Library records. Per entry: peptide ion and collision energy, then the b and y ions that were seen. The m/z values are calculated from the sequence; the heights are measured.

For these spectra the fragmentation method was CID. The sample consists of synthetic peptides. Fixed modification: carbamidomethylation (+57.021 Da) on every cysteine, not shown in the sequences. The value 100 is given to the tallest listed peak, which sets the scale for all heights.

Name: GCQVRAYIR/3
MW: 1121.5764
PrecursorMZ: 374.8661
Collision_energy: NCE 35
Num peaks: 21
144.6051 1 y2²⁺
175.1190 1 y1
218.0594 17 b2
226.1368 1 y3²⁺
261.6554 1 y4²⁺
288.2030 3 y2
301.1474 8 b5²⁺
336.6660 2 b6²⁺
339.7059 14 y5²⁺
346.1180 3 b3
389.2401 30 y6²⁺
418.1976 2 b7²⁺
445.1864 6 b4
451.2664 3 y3
453.2694 100 y7²⁺
474.7396 1 b8²⁺
522.3035 7 y4
533.2847 1 y8²⁺
601.2875 1 b5
672.3246 1 b6
835.3879 1 b7

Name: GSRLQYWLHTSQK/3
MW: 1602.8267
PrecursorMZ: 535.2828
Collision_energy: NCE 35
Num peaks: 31
232.1292 1 y4²⁺
271.6559 2 b5²⁺
275.1714 5 y2
300.6586 36 y5²⁺
301.1619 36 b3
353.1876 3 b6²⁺
357.2007 12 y6²⁺
362.2034 15 y3
414.2459 6 b4
446.2272 25 b7²⁺
450.2403 12 y7²⁺
463.2511 48 y4
502.7693 27 b8²⁺
531.7720 1 y8²⁺
542.3045 25 b5
571.2987 42 b9²⁺
595.8013 1 y9²⁺
600.3100 100 y5
621.8226 16 b10²⁺
652.3433 5 y10²⁺
665.3386 15 b11²⁺
705.3679 45 b6
713.3940 53 y6
729.3679 62 b12²⁺
730.3939 18 y11²⁺
891.4471 31 b7
899.4734 10 y7
1004.5312 35 b8
1062.5367 3 y8
1141.5901 1 b9
1303.6793 1 y10

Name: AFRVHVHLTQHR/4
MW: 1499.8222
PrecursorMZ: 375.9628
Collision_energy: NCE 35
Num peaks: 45
147.4170 6 y3³⁺
156.5926 14 y2²⁺
175.1190 47 y1
181.0996 1 y4³⁺
188.1106 2 b3²⁺
204.4519 1 b5³⁺
219.1128 5 b2
220.6219 8 y3²⁺
237.4747 15 b6³⁺
264.4806 16 y6³⁺
271.1457 19 y4²⁺
283.1610 6 b7³⁺
297.5034 51 y7³⁺
306.1743 54 b5²⁺
312.1779 69 y2
320.8557 5 b8³⁺
327.6877 29 y5²⁺
343.1897 10 y8³⁺
354.5383 100 b9³⁺
355.7085 46 b6²⁺
375.2139 1 b3
376.2125 1 y9³⁺
396.2172 64 y6²⁺
397.2245 12 b10³⁺
424.2379 100 b7²⁺
428.2462 83 y10³⁺
440.2365 63 y3
442.9108 14 b11³⁺
445.7514 23 y7²⁺
474.2823 16 b4
477.2690 89 y11³⁺
480.7800 48 b8²⁺
514.2808 14 y8²⁺
531.3038 19 b9²⁺
541.2841 30 y4
563.8151 3 y9²⁺
595.3331 16 b10²⁺
611.3412 39 b5
654.3682 13 y5
710.4097 17 b6
715.3998 1 y11²⁺
791.4271 1 y6
847.4686 1 b7
890.4955 1 y7
1061.6003 1 b9